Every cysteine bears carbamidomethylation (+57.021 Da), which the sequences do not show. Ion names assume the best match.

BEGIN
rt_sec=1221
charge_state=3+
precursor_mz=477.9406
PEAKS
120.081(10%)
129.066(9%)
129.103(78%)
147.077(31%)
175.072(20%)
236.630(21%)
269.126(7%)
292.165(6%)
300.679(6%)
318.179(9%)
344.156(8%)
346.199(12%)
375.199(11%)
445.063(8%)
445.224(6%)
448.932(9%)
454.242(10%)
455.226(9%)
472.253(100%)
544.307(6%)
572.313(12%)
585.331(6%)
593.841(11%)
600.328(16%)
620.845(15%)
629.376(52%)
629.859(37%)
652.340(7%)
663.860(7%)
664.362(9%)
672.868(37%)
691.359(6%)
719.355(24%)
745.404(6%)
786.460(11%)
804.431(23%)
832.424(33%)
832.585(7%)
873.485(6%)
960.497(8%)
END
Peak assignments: 318.18 = y3 +NGK, 375.20 = y4 +G, 472.25 = y5 +P, 236.63 = y5^2, 300.68 = y6^2 +K, 629.38 = y12^2, 448.93 = y13^3 +S, 175.07 = b2 +SS, 572.31 = b6, 129.10 = y1-18, 292.17 = y6-17^2, 147.08 = a2, 269.13 = int PGN, 120.08 = immonium F
What it could be:
* SSAARVFIKPGNGK (99%)
PTMs: none; Molecular formula: C63H106N20O18; Calculated monoisotopic mass: 1430.7994 Da; Precursor mass error: +0.4 ppm; Share of listed intensity explained: 52%; From protein: Small ribosomal subunit protein uS9 (rpsI, P0A7X5); Precursor neutral mass: 1430.800 Da; Residues whose order the peaks leave open: A3-V6, F7-I8, N12-K14

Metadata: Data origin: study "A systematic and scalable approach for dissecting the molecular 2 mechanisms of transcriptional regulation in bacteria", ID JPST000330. Biological source: Escherichia coli. SILAC-labelled E. coli lysates were enriched for proteins binding immobilised promoter DNA versus scrambled DNA, digested and analysed by LC-MS/MS on an LTQ Orbitrap Elite. Enzyme used for proteolysis: trypsin. Acquisition: HCD on LTQ Orbitrap Elite.